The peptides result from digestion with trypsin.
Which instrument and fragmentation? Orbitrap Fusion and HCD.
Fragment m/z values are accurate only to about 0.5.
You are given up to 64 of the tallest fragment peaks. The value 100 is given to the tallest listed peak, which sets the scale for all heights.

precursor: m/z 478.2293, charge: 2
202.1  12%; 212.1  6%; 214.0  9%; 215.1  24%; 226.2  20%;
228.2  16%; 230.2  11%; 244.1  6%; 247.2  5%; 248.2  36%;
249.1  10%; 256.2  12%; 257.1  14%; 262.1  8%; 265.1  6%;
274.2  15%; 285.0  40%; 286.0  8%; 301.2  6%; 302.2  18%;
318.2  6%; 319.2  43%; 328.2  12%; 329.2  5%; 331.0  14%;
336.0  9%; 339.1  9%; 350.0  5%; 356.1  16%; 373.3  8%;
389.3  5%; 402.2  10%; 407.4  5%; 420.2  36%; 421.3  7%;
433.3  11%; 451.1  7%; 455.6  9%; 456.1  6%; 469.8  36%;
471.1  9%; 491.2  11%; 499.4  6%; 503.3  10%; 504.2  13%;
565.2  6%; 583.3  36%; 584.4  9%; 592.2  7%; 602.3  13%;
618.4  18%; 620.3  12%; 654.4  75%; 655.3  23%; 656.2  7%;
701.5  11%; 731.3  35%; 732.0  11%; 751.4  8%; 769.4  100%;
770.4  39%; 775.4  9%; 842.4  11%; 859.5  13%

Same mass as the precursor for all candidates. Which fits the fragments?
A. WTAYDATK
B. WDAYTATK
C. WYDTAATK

B
Matched b and y ion counts: 3 for A, 8 for B and 5 for C.

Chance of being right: 99%
Ion assignments: 248.2 y2 +TK; 319.2 y3 +A; 420.2 y4 +T; 583.3 y5 +Y; 654.4 y6 +A; 769.4 y7 +D; 302.2 b2 +WD; 230.2 y2-H2O; 301.2 y3-H2O; 402.2 y4-H2O; 565.2 y5-H2O; 751.4 y7-H2O; 421.3 y4 isotope; 584.4 y5 isotope; 655.3 y6 isotope; 770.4 y7 isotope